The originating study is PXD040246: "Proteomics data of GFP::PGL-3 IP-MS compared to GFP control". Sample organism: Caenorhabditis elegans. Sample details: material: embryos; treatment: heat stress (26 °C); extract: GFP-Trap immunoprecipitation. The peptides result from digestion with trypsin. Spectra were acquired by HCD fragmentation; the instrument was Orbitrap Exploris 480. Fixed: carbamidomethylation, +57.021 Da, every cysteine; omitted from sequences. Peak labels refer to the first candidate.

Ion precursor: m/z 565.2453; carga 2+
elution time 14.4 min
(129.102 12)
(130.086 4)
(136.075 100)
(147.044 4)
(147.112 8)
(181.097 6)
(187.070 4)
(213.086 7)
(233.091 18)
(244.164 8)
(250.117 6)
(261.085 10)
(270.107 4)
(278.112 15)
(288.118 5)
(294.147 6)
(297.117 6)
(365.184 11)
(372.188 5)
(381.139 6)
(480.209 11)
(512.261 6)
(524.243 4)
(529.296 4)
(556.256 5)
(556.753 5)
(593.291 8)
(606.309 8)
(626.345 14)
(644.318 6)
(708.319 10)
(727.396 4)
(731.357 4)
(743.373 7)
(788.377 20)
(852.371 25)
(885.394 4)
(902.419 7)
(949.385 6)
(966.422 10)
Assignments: 129.102 y1-H2O | 130.086 y1-NH3 | 136.075 immonium Y | 147.112 y1 | 187.070 DA internal | 250.117 a2 | 261.085 b2-NH3 | 278.112 b2 | 294.147 y2 | 365.184 y3 | 480.209 y4 | 529.296 y5-CH4SO | 593.291 y5 | 644.318 y6-CH4SO | 708.319 y6 | 731.357 y7-CH4SO | 788.377 y8-CH4SO | 852.371 y8 | 902.419 y9-CH4SO | 949.385 y9-NH3 | 966.422 y9
Top candidate: YNGSDLDAM[Oxidation]K, near certain
Chemical formula: C46H72N12O19S
Theoretical neutral mass: 1128.4757 Da
Explained intensity: 70%
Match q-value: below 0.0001
Protein match: Probable 26S proteasome regulatory subunit rpn-6.1 (rpn-6.1, Q20938)
Position in protein: 295-304
Precursor neutral mass: 1128.476 Da
Order not shown by the fragments: G3-S4